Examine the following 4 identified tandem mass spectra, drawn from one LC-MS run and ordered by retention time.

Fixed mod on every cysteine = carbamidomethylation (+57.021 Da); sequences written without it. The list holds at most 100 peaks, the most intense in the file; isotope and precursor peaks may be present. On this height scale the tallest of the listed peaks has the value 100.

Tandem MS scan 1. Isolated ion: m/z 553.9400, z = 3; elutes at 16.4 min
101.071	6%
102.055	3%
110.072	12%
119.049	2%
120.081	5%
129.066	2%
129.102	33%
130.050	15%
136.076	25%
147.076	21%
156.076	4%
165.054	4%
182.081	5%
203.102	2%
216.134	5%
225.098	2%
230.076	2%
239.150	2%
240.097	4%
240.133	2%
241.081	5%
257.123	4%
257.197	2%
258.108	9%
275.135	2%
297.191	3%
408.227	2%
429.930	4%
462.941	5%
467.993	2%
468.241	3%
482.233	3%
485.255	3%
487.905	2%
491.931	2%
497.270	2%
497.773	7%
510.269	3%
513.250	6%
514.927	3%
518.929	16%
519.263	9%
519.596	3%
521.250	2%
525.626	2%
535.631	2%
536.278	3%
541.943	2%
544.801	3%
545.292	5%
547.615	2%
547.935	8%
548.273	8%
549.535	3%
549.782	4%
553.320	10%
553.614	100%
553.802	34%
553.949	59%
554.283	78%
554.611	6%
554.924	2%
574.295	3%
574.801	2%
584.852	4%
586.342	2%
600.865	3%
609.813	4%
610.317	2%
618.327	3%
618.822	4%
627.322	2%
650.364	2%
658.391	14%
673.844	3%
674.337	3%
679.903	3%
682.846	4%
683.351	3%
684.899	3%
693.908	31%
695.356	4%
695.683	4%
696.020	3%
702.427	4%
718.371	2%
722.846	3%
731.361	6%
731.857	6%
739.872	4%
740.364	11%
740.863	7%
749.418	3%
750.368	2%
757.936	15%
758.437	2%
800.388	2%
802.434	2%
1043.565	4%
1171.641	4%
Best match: ESSTRLKPHEAQNY, 90%
Mods: none | Chemical formula: C70H110N22O25 | Share of listed intensity explained: 15%
Marked peaks: y1 182.081; b6 674.337; b7 802.434; b11++ 618.822; b12++ 682.846; b13++ 739.872; b9-NH3++ 510.269; b10-H2O++ 574.295; b11-H2O++ 609.813; b12-H2O++ 673.844; b13-NH3++ 731.361; a1 102.055; parent-H2O+++ 547.935; imm. Q 101.071; imm. H 110.072; imm. Y 136.076; parent-H2O+++ isotope 548.273; b10-H2O++ isotope 574.801; b11-H2O++ isotope 610.317; b12++ isotope 683.351; b13-NH3++ isotope 731.857

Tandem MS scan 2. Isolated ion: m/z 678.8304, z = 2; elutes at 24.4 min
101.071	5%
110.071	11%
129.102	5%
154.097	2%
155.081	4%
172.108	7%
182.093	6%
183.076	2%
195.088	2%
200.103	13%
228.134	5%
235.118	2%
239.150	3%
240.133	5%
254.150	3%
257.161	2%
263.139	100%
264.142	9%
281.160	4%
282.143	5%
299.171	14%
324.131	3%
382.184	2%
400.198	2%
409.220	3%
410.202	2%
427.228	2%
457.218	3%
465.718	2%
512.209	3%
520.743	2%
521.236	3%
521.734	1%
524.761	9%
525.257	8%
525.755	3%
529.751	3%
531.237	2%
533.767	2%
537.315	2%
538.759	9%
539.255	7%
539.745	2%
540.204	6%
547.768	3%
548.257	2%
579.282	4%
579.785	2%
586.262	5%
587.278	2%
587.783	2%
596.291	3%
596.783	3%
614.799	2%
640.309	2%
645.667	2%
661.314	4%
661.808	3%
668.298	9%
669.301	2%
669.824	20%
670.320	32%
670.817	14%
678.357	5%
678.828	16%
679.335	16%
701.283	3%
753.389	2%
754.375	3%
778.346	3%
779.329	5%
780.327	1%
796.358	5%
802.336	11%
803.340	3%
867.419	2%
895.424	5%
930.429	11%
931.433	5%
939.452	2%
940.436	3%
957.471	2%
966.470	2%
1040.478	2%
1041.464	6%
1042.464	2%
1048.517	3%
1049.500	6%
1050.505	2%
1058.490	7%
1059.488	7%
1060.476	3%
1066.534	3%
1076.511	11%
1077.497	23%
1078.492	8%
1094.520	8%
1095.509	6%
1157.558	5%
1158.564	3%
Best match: QAVQKTDEGHPF, 95%
Mods: none | Chemical formula: C59H89N17O20 | Share of listed intensity explained: 77%
Marked peaks: y2 263.139; y3 400.198; y4 457.218; y5 586.262; y6 701.283; y7 802.336; y8 930.429; y8++ 465.718; y9 1058.490; y9++ 529.751; y10 1157.558; y10++ 579.282; y11++ 614.799; b2 200.103; b3 299.171; b4 427.228; b9 957.471; b10 1094.520; b10++ 547.768; b11++ 596.291; y3-H2O 382.184; y9-H2O 1040.478; y9-NH3 1041.464; y9-H2O++ 520.743; y9-NH3++ 521.236; b2-H2O 182.093; b2-NH3 183.076; b3-H2O 281.160; b3-NH3 282.143; b4-H2O 409.220; b4-NH3 410.202; b5-H2O 537.315; b7-H2O 753.389; b7-NH3 754.375; b9-H2O 939.452; b9-NH3 940.436; b10-H2O 1076.511; b10-NH3 1077.497; b10-H2O++ 538.759; b11-NH3++ 587.783; a1 101.071; a2 172.108; parent-H2O++ 669.824; parent-NH3++ 670.320; parent++ 678.828; internal-GH 195.088; internal-VQ 228.134; internal-HP 235.118; internal-QK 257.161; internal-EGH 324.131; imm. H 110.071; y2 isotope 264.142; y9-NH3++ isotope 521.734; y10++ isotope 579.785; parent-NH3++ isotope 670.817; parent++ isotope 679.335; y7 isotope 803.340; y8 isotope 931.433; y9-NH3 isotope 1042.464; y9 isotope 1059.488; b10-NH3 isotope 1078.492; y10 isotope 1158.564

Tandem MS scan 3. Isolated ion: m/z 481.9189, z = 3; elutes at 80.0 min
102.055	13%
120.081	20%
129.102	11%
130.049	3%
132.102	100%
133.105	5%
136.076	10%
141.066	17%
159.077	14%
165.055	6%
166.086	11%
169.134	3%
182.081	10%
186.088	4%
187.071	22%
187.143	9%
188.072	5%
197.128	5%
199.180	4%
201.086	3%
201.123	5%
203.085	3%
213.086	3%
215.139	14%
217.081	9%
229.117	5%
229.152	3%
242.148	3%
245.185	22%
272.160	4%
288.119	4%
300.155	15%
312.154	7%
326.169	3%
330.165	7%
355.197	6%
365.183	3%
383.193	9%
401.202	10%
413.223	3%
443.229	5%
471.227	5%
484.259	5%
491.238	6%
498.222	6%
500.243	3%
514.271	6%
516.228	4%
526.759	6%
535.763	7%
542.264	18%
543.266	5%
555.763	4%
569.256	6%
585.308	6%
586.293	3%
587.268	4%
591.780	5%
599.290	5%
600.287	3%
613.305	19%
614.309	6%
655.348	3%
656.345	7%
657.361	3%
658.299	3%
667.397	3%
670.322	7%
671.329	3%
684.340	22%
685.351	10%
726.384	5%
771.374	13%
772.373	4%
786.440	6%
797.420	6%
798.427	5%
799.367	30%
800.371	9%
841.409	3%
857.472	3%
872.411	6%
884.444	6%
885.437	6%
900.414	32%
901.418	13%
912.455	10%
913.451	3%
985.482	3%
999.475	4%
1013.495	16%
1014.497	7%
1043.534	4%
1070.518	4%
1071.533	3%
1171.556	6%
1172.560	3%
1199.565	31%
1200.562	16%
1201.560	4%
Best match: ADLTDAAARNAELL, 99%
Mods: none | Chemical formula: C60H102N18O23 | Share of listed intensity explained: 42%
Marked peaks: y1 132.102; y2 245.185; y7 786.440; y8 857.472; y10 1043.534; b2 187.071; b3 300.155; b4 401.202; b5 516.228; b6 587.268; b7 658.299; b9++ 443.229; b10 999.475; b10++ 500.243; b11 1070.518; b11++ 535.763; b12 1199.565; b4-H2O 383.193; b5-H2O 498.222; b6-H2O 569.256; b10-H2O++ 491.238; b11-H2O++ 526.759; b12-NH3++ 591.780; a2 159.077; a3 272.160; internal-TDA 288.119; internal-DLT-H2O 312.154; internal-DLT 330.165; internal-AARN 413.223; internal-RNAE 471.227; imm. E 102.055; y1 isotope 133.105; b12 isotope 1200.562; b12 2nd isotope 1201.560

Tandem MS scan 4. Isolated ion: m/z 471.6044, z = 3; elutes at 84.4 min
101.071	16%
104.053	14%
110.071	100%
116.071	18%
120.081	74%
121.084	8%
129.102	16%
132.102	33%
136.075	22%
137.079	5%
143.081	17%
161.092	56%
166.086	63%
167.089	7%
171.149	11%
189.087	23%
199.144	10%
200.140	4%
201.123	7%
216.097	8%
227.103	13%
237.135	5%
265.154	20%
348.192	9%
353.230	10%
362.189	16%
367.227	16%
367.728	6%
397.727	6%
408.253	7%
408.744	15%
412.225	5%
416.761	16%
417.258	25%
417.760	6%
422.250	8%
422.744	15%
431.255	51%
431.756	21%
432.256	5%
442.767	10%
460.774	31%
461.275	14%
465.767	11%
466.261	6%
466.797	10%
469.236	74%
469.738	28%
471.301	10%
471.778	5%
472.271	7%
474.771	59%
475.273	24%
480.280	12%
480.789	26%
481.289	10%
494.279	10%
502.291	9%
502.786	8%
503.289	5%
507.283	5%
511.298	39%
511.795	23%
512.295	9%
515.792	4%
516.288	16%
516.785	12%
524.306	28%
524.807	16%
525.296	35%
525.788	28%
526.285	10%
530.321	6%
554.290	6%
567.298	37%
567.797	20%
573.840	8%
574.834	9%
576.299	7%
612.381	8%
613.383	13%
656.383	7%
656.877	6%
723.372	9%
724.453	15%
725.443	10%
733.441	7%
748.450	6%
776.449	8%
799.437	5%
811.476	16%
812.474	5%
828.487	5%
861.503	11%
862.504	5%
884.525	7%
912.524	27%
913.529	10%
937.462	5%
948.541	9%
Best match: TSQVIRNLHVVF, 99%
Mods: none | Chemical formula: C64H105N19O17 | Share of listed intensity explained: 30%
Marked peaks: y1 166.086; y2 265.154; y7 884.525; y7++ 442.767; y11++ 656.383; b2 189.087; b7 799.437; b8 912.524; b9++ 525.296; b10++ 574.834; b9-H2O++ 516.288; a2 161.092; imm. Q 101.071; imm. H 110.071; imm. F 120.081; imm. F isotope 121.084; y1 isotope 167.089; b9-H2O++ isotope 516.785; b8 isotope 913.529

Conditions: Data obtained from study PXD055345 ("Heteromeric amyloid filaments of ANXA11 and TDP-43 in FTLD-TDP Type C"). Origin (species): Homo sapiens. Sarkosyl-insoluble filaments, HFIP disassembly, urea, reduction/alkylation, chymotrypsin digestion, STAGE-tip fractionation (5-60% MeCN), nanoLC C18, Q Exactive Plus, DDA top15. Sample details: material: prefrontal cortex, sarkosyl-insoluble filament extract; clinical group: FTLD-TDP type C; extract: sarkosyl-insoluble, chymotrypsin digest; fraction: 2. Enzyme used for proteolysis: chymotrypsin. Fragmentation by HCD; spectra measured on Q Exactive Plus.